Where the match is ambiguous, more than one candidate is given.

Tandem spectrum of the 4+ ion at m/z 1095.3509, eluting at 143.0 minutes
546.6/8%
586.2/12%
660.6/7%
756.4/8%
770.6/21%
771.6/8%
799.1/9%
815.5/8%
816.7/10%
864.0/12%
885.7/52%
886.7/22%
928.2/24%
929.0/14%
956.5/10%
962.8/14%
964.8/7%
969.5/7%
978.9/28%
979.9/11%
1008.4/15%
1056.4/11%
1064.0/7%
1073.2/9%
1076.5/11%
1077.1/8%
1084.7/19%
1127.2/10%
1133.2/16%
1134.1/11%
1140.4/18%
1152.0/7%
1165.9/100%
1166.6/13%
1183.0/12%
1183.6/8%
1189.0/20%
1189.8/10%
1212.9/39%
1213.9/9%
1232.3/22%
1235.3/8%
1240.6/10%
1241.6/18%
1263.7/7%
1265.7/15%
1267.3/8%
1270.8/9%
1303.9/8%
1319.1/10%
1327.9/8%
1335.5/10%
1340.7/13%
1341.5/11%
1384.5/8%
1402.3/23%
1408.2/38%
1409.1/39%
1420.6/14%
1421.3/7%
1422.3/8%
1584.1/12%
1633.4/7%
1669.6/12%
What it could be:
- [TMT6plex]-ELLTEFGYK[TMT6plex]GEETPVIVGSALC[Carbamidomethyl]ALEGRDPELGLK[TMT6plex] (99%)
Modifications: a TMT 6/10/11-plex tag on the N-terminus, a TMT 6/10/11-plex tag on K9, carbamidomethylation on C22 and a TMT 6/10/11-plex tag on K34 | Chemical formula: C188[13C]12H324N43[15N]3O60S | Theoretical neutral mass: 4377.3750 Da | Error: -0.1 ppm | Explained intensity: 24% | Cleavages seen: 9 of 33 | Protein's organism: Homo sapiens | Observed mass: 4377.374 Da | Order not fixed by the main ion series: E1-L3, T4-E5, F6-K9, E11-I16, G18-R27, P29-L31, G32-K34
Identified fragments: 546.6 -> y3; 770.6 -> b9(2+) or y5-H2O; 799.1 -> b10(2+); 815.5 -> b5; 885.7 -> y6; 886.7 -> y6 isotope; 928.2 -> b12(2+) or y24(3+); 1008.4 -> y17(2+); 1127.2 -> b27(3+); 1133.2 -> b16(2+); 1189.0 -> y29(3+); 1265.7 -> y31(3+); 1420.6 -> y25(2+)

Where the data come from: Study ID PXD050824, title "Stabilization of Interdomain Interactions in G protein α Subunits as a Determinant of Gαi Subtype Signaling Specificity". The analysed material came from Homo sapiens. Protein digestion was performed with trypsin. The fragmentation method was CID, and the measurements were made on Orbitrap Fusion. Fragment m/z values are accurate only to about 0.5.